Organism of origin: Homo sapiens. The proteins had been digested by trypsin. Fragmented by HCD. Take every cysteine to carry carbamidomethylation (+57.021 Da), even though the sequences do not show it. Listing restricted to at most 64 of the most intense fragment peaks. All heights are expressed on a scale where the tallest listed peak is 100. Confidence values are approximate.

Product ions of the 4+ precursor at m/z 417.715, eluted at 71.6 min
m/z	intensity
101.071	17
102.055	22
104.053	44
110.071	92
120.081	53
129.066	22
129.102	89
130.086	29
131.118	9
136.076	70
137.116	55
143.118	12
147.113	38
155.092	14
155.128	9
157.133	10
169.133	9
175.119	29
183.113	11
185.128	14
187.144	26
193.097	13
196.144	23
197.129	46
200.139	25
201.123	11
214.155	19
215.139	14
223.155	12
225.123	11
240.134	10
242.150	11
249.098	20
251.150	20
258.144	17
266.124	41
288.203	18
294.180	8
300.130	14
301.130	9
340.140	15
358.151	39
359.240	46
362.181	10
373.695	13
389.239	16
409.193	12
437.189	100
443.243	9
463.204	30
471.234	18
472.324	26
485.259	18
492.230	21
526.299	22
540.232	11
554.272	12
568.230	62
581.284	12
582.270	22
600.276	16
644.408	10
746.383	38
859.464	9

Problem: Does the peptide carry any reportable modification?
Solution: No, none.

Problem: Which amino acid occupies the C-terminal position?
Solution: Residue: lysine (K).

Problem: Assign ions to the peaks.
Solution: y1+ +K at 147.113 | y3+ +LE at 389.239 | y4+ +H at 526.299 | y6+ +GY at 746.383 | y6++ at 373.695 | y7+ +I at 859.464 | b2+ +HQ at 266.124 | b4+ +GN at 437.189 | b5+ +M at 568.230 | y1-H2O+ at 129.102 | y1-NH3+ at 130.086 | y2-H2O+ at 258.144 | y8-H2O++ at 485.259 | b2-NH3+ at 249.098 | a4+ at 409.193 | a5+ at 540.232 | internal QGN at 300.130 | internal GYH at 358.151 | internal IGYH at 471.234 | imm Q at 101.071 | imm E at 102.055 | imm M at 104.053 | imm H at 110.071 | imm Y at 136.076

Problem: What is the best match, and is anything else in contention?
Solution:
1. HQGNMLQIGYHLEK, probability 0.99

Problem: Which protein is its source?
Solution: Glycine N-acyltransferase-like protein 2 (GLYATL2, Q8WU03), residues 234 to 247.

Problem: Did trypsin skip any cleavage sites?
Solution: No missed sites.

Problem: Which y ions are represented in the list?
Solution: y1, y3, y4, y6 and y7.

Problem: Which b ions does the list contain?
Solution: b2, b4 and b5.